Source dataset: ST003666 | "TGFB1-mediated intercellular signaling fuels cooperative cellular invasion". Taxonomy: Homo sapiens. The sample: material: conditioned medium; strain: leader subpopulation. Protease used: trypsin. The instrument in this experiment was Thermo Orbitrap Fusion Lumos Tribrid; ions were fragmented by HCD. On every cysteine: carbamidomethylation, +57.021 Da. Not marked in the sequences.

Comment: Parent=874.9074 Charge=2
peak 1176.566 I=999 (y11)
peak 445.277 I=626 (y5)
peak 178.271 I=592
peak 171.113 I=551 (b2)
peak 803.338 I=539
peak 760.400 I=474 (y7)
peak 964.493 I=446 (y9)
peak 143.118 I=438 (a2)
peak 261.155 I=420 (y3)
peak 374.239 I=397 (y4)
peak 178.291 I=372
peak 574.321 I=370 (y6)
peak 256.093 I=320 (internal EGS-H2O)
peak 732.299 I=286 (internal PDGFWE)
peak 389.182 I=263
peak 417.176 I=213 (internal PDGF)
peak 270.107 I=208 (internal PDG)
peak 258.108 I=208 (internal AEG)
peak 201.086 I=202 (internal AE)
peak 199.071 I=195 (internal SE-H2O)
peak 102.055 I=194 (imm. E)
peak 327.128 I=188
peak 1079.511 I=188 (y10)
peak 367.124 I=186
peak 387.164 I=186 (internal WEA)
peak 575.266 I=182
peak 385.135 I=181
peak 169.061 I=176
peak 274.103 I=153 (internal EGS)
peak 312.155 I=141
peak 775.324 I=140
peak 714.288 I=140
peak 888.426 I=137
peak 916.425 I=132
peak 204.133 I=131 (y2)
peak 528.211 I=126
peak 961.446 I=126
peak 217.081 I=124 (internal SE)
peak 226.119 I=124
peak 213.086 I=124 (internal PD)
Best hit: VAEGSEPDGFWEALGGK (very strong)
Calculated monoisotopic mass: 1747.8053 Da
Precursor mass error: -2.9 ppm
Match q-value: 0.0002
Protein match: Gelsolin (GSN, P06396)
Location: 632-648
Taxon: Homo sapiens
Observed mass: 1747.800 Da
Specificity: one end was not made by the enzyme
Order not fixed by the main ion series: V1-A2, E3-E6, G9-F10, G16-K17